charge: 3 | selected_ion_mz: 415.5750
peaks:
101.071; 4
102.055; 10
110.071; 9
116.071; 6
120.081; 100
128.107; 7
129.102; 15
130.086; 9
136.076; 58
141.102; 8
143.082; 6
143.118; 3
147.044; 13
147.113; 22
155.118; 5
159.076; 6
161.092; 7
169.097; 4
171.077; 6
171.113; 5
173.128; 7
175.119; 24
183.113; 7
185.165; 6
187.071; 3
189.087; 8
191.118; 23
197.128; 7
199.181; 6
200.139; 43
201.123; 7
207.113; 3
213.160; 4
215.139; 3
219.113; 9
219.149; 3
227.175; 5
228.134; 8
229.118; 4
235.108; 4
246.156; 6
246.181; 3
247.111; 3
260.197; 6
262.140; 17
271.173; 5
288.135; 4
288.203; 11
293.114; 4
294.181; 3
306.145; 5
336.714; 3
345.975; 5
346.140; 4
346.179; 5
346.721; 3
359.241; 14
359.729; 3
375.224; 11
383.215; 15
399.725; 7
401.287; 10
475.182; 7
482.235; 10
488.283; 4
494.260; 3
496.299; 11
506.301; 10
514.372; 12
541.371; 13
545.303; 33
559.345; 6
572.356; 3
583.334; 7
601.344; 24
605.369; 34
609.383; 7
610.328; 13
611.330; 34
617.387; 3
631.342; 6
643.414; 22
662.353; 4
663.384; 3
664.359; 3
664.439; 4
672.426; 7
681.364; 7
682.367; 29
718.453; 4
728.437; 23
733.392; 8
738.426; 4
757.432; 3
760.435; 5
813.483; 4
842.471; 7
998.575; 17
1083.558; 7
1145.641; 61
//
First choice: VFRPTVGEALR
P(correct): 99%
Modifications: none | Elemental formula: C56H93N17O15 | Error: -0.4 ppm | Backbone bonds with an ion: 9 of 10 | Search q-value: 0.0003 | Neutral mass: 1243.703 Da | Order taken from the database: P4-T5
Ions assigned:
175.119: y1
288.203: y2
359.241: y3
488.283: y4
545.303: y5
842.471: y8
998.575: y9
1145.641: y10
601.344: b5
757.432: b7
271.173: y2-NH3
583.334: b5-H2O
219.149: a2
102.055: immonium E
120.081: immonium F

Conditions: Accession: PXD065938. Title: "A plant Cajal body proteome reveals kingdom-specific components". The sample originates from Nicotiana benthamiana. Experimental condition: material: leaf nuclear fractions and isolated Cajal bodies; extract: fluorescence-activated sorted nuclei and particles, crosslink reversed; method: label-free, Orbitrap Exploris 480, top20 HCD; pooled peak list. The protease here was trypsin. Fragment peaks have been charge-reduced to 1+ wherever their charge could be determined.